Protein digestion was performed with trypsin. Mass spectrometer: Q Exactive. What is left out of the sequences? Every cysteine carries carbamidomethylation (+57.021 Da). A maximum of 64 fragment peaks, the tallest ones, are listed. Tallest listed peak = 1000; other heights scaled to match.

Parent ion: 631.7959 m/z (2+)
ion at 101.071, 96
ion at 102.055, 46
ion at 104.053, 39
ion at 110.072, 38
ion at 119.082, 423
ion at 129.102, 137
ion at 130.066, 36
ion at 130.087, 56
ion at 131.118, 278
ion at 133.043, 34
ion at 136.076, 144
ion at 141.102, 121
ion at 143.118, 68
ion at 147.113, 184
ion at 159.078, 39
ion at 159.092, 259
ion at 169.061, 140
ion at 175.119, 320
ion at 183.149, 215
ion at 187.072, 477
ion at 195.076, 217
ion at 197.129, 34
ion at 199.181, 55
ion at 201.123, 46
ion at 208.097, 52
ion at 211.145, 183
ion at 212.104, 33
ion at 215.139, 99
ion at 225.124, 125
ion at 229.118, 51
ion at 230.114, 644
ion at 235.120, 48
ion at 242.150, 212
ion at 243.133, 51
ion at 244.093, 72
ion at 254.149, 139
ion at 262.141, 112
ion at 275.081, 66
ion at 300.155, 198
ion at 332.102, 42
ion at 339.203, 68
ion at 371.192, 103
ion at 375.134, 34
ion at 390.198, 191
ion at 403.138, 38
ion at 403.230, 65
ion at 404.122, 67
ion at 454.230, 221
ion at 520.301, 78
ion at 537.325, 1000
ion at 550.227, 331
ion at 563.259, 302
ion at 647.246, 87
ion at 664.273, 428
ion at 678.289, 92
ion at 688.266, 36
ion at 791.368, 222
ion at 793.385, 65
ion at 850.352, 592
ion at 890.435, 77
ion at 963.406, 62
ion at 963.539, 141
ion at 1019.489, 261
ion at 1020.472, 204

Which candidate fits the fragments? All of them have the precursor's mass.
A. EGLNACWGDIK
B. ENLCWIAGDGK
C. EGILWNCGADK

Option C, EGILWNCGADK. Matches among the b and y ions: 3 for A, 3 for B and 8 for C.

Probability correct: 0.99
Fragment matches:
* 850.352 = y7
* 187.072 = b2
* 664.273 = y6
* 550.227 = y5
* 159.092 = immonium W
* 300.155 = b3
* 390.198 = y4
* 147.113 = y1
* 169.061 = b2-H2O
* 129.102 = y1-H2O
* 262.141 = y2
* 647.246 = y6-NH3
* 244.093 = int(GAD)
* 404.122 = int(CGAD)
* 130.087 = y1-NH3
* 102.055 = a1
* 332.102 = int(NCG)
* 159.078 = a2
* 403.138 = int(NCGA)
* 133.043 = immonium C(cam)
Likely also present: LQEVIDICDR [z=2] - y1 175.119, b2 242.150, b3 371.192, y4 563.259, y5 678.289, y6 791.368, y8 1019.489